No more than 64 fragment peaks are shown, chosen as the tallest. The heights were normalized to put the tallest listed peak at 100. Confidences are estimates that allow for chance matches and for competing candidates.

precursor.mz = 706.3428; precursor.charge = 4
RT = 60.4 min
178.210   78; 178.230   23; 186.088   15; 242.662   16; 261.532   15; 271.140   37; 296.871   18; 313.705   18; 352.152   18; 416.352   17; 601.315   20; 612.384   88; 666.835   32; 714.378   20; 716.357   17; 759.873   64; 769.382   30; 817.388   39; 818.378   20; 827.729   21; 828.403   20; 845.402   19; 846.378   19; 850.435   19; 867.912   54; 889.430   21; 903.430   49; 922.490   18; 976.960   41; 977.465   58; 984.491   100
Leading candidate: GVNASAQK(gg)FATDGEGYKPC(cam)DPQVIR, probability 90%
Mods: a diglycine remnant of ubiquitin on K8 and carbamidomethylation on C19; Chemical formula: C120H188N36O41S; Theoretical neutral mass: 2821.3453 Da; Precursor error: -1.1 ppm; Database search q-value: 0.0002; Protein match: Spectrin beta chain, non-erythrocytic 1 (SPTBN1, Q01082); Residues: 586-610; Species: Homo sapiens; Precursor neutral mass: 2821.342 Da
Ions assigned:
y(8)	984.491
y(5)	612.384
y(13)^2+	759.873
y(17)^2+ 13C	977.465
y(15)^2+	867.912
y(16)^2+	903.430
y(17)^2+	976.960
y(14)^2+	817.388
b(3)	271.140
y(11)^2+	666.835
y(23)^3+	889.430
y(21)^3+	827.729
int. NA	186.088

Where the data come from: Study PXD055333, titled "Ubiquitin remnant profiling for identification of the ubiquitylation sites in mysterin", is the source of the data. The specimen is from Homo sapiens. Conditions of this sample: strain: HEK293T; material: cells; extract: K-ε-GG ubiquitin remnant peptide enrichment. The proteins underwent trypsin digestion. MS instrument: Orbitrap Fusion Lumos | fragmentation: HCD.